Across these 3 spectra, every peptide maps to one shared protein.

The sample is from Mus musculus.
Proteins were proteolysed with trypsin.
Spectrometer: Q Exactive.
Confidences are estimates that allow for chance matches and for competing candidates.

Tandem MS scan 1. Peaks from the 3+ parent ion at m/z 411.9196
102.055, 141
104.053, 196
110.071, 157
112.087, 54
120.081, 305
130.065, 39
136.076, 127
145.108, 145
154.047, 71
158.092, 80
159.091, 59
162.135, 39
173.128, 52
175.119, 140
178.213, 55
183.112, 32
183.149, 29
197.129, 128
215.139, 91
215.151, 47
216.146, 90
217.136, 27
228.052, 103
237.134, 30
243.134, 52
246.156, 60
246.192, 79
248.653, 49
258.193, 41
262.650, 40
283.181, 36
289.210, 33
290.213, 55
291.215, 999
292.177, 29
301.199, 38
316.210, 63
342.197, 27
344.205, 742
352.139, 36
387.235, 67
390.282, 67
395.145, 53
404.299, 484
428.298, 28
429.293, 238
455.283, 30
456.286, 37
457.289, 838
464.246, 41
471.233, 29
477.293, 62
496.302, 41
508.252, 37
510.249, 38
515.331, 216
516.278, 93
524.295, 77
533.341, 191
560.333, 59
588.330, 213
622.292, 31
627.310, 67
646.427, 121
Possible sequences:
  [iTRAQ4plex]-AQIMLELK[iTRAQ4plex] (99%)
Annotated peaks: 102.055 (imm E), 104.053 (imm M), 145.108 (tag ion), 215.139 (internal-LE-CO), 216.146 (b1), 243.134 (internal-LE), 291.215 (y1), 316.210 (a2), 344.205 (b2), 404.299 (y2), 429.293 (a3), 457.289 (b3), 515.331 (y3-H2O), 533.341 (y3), 560.333 (a4), 588.330 (b4), 646.427 (y4)

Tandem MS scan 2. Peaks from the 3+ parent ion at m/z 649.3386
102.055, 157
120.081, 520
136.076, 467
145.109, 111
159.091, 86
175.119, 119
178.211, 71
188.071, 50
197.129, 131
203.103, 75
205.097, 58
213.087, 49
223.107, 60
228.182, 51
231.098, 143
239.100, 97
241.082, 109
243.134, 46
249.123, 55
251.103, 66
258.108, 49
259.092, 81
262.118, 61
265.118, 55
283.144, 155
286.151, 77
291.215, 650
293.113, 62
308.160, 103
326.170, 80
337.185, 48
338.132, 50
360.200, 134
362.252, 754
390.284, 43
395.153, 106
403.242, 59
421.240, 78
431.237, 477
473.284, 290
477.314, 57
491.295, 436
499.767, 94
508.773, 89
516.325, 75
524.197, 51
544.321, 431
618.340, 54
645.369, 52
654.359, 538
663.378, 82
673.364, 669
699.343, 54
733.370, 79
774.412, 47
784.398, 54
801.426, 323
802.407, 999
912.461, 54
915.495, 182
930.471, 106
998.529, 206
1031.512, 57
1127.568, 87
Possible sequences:
  [iTRAQ4plex]-SQALEELTEFYEAK[iTRAQ4plex] (99%)
Annotated peaks: 102.055 (imm E), 120.081 (imm F), 136.076 (imm Y), 145.109 (tag ion), 203.103 (internal-TE-CO), 213.087 (internal-TE-H2O), 231.098 (internal-TE), 241.082 (internal-EE-H2O), 243.134 (internal-LE), 259.092 (internal-EE), 265.118 (internal-YE-CO), 291.215 (y1), 293.113 (internal-YE), 360.200 (b2), 362.252 (y2), 403.242 (a3), 431.237 (b3), 473.284 (y3-H2O), 491.295 (y3), 516.325 (a4), 544.321 (b4), 645.369 (a5), 654.359 (y4), 673.364 (b5), 774.412 (a6), 784.398 (b6-H2O), 801.426 (y5), 802.407 (b6), 912.461 (y6-H2O), 915.495 (b7), 930.471 (y6), 998.529 (b8-H2O), 1031.512 (y7), 1127.568 (b9-H2O)

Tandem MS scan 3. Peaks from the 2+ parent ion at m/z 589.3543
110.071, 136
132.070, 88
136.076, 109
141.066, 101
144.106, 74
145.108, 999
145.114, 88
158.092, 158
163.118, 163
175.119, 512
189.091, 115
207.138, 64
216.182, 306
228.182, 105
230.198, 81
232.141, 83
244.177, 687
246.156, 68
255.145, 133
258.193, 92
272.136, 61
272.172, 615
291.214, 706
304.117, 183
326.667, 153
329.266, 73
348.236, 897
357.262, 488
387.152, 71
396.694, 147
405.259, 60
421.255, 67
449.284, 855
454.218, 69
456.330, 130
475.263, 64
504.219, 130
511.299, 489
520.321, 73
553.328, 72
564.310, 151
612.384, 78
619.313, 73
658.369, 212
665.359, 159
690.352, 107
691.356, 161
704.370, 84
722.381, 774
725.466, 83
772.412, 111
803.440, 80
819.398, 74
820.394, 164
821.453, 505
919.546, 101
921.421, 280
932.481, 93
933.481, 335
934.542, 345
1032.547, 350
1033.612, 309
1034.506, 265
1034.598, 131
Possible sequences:
  [iTRAQ4plex]-VIVGTDTGK[iTRAQ4plex] (99%)
Annotated peaks: 145.108 (tag ion), 216.182 (a1), 244.177 (b1), 291.214 (y1), 329.266 (a2), 348.236 (y2), 357.262 (b2), 449.284 (y3), 456.330 (b3), 564.310 (y4), 665.359 (y5), 704.370 (y6-H2O), 722.381 (y6), 803.440 (y7-H2O), 821.453 (y7)

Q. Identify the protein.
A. Cilia- and flagella-associated protein 57 (Cfap57, Q9D180).

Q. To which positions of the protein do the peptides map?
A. VIVGTDTGK (211-219), AQIMLELK (697-704), SQALEELTEFYEAK (820-833).

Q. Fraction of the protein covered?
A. Sequence coverage: 31/1249 residues, 2%.